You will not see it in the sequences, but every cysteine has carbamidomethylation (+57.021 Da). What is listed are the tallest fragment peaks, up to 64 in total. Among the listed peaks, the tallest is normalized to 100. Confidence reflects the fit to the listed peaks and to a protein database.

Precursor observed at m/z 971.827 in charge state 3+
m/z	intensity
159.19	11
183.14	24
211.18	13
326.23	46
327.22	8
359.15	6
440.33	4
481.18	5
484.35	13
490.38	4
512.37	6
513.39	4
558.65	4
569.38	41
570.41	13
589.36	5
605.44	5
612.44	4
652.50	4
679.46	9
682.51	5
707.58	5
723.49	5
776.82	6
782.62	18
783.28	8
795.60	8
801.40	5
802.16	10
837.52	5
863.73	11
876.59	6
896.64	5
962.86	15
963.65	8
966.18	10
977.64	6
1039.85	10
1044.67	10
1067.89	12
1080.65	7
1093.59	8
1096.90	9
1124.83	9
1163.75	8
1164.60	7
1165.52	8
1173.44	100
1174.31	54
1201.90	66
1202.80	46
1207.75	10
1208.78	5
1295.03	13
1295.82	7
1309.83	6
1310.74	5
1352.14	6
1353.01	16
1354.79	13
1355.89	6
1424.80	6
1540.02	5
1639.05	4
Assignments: 569.38: y5; 682.51: y6 +I; 795.60: y7 +L; 1080.65: y10 +ATL; 1309.83: y13 +GGD; 1424.80: y14 +D; 1540.02: y15 +D; 1639.05: y16 +V; 876.59: y17^2 +I; 1067.89: y21^2; 1124.83: y23^2 +GG; 782.62: y24^3 +P; 1201.90: y25^2 +G; 1295.03: y26^2 +W; 863.73: y26^3; 1352.14: y27^2 +D; 211.18: b2 +[Delta:H(2)C(2)]-AL; 326.23: b3 +D; 512.37: b4 +W; 723.49: b7 +GPG; 837.52: b9 +GG; 183.14: a2; 484.35: a4; 1173.44: y24^2 or b24^2; 966.18: precursor-H2O^3; 159.19: imm(W); 570.41: y5 isotope; 1310.74: y13 isotope
Interpretation: [Delta:H(2)C(2)]-ALDWGPGGGPDLIVDDGGDATLLIHEGVK
Estimated confidence: good, 85%
Modified residues: an acetaldehyde adduct on the N-terminus
Bonds covered: 17 of 28
Precursor neutral mass: 2912.459 Da

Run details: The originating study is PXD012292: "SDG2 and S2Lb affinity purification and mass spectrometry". Source species: Arabidopsis thaliana. The sample: material: seedlings; time: 10 days old. Digestion: trypsin. MS instrument: Orbitrap Fusion. Fragments were measured at unit resolution, so match them within 0.5 m/z.